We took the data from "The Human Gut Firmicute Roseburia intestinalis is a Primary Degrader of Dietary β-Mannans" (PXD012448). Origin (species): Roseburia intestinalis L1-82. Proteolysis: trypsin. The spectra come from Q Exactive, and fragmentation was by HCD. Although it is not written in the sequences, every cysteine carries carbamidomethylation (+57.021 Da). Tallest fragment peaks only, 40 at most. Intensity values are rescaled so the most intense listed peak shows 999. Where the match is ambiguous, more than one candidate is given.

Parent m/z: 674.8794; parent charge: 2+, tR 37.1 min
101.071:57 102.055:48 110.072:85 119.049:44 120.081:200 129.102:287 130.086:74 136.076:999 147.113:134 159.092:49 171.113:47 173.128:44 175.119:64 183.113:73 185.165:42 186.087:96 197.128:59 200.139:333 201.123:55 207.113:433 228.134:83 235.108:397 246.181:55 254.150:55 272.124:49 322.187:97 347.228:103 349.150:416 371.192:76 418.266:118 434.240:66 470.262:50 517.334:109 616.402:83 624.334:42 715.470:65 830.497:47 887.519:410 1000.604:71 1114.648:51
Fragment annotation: y1 +K 147.113, y2 +V 246.181, y3 +T 347.228, y4 +A 418.266, y5 +V 517.334, y6 +V 616.402, y7 +V 715.470, y8 +D 830.497, y9 +G 887.519, y10 +I 1000.604, y11 +N 1114.648, b2 +YA 235.108, b3 +N 349.150, y1-H2O 129.102, y1-NH3 130.086, a2 207.113, internal IG 171.113, internal TV-CO 173.128, internal TV-H2O 183.113, internal AN 186.087, internal NI-CO 200.139, internal TV 201.123, internal NI 228.134, internal GDV 272.124, internal GDVV 371.192, imm Y 136.076
Candidate: YANIGDVVVATVK (prob. 99%)
PTMs: none; Chemical formula: C61H101N15O19; Monoisotopic mass: 1347.7398 Da; Error: +3.3 ppm; Taxon: Roseburia intestinalis; Observed mass: 1347.744 Da